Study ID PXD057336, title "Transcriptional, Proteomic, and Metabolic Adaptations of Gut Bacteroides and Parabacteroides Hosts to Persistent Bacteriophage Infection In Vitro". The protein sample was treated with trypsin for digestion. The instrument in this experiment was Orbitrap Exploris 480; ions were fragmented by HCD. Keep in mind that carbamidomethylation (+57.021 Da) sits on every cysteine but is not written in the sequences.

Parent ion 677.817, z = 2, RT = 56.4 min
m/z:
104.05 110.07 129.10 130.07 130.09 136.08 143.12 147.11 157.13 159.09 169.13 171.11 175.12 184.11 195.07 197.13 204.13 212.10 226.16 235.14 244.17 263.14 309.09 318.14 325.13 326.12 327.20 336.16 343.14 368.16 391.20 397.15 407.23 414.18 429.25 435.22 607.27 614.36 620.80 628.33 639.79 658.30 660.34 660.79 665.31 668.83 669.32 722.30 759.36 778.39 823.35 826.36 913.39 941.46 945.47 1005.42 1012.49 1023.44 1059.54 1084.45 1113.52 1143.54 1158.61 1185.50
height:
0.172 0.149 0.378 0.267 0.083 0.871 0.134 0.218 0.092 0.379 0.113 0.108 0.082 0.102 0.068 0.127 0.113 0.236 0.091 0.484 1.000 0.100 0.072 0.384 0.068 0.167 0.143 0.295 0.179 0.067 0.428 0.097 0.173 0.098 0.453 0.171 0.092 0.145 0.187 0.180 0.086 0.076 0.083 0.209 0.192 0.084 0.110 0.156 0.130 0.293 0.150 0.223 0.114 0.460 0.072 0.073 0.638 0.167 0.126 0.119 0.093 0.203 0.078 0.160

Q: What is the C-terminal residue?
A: Lysine, i.e. K.

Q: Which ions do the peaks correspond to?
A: y1 +K = 147.11 | y6 = 665.31 | y7 +L = 778.39 | y8 +Y = 941.46 | y9 +A = 1012.49 | y10 +M = 1143.54 | y11++ +P = 620.80 | b2 +NP = 212.10 | b3 +M = 343.14 | b4 +A = 414.18 | y1-H2O = 129.10 | y1-NH3 = 130.09 | b2-NH3 = 195.07 | b3-H2O = 325.13 | b3-NH3 = 326.12 | b4-NH3 = 397.15 | a2 = 184.11 | imm(M) = 104.05 | imm(Y) = 136.08

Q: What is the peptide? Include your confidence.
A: NPMAYLNTTSDK
Match probability: 99%
Probable co-eluting peptide: YVETHYTEWTDTDPM(+15.99)K, charge 3, m/z 677.96; its peaks: b2 = 263.14 | y3 = 391.20 | y5 = 607.27 | y6 = 722.30 | y7 = 823.35 | b8 = 1023.44